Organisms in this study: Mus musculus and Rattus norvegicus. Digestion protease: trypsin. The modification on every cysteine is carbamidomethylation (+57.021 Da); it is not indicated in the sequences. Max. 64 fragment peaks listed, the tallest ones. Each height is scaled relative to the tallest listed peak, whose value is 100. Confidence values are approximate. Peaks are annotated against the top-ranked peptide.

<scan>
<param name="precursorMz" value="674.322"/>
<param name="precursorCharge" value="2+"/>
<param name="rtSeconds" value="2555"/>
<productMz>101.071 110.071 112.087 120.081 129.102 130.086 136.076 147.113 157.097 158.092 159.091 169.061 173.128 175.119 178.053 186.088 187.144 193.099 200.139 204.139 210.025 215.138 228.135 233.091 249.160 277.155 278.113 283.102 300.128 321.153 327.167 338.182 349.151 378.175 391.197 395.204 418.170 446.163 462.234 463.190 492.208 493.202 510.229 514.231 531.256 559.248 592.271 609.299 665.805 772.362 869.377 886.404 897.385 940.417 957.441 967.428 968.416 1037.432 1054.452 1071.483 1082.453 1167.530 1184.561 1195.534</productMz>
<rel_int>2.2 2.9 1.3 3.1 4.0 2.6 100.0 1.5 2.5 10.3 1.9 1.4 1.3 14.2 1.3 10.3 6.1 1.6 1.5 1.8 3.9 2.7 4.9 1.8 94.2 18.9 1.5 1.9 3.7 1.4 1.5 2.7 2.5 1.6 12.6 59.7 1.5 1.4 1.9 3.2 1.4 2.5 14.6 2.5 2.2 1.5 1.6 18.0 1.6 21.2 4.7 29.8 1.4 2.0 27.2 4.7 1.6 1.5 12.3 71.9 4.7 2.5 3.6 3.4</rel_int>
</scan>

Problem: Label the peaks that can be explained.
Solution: 112.087 is imm R-NH3; 136.076 is imm Y; 158.092 is y1-NH3; 175.119 is y1; 186.088 is int. NA; 200.139 is int. IN-CO; 228.135 is int. IN; 249.160 is a2; 277.155 is b2; 278.113 is int. NY; 300.128 is int. NAN; 321.153 is y2-NH3; 338.182 is y2; 349.151 is int. ANY; 378.175 is y3-NH3; 391.197 is b3; 395.204 is y3; 462.234 is b4; 463.190 is int. NANY; 492.208 is int. NYVD; 493.202 is y4-NH3; 510.229 is y4; 559.248 is b5-NH3; 592.271 is y5-NH3; 609.299 is y5; 665.805 is parent-NH3++; 772.362 is y6; 869.377 is y7-NH3; 886.404 is y7; 940.417 is y8-NH3; 957.441 is y8; 1054.452 is y9-NH3; 1071.483 is y9; 1184.561 is y10

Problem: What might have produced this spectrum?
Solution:
* YINANYVDGYR	99%

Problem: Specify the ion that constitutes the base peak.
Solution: The ion imm Y accounts for m/z 136.076: the immonium ion of tyrosine.

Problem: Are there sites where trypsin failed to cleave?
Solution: None present.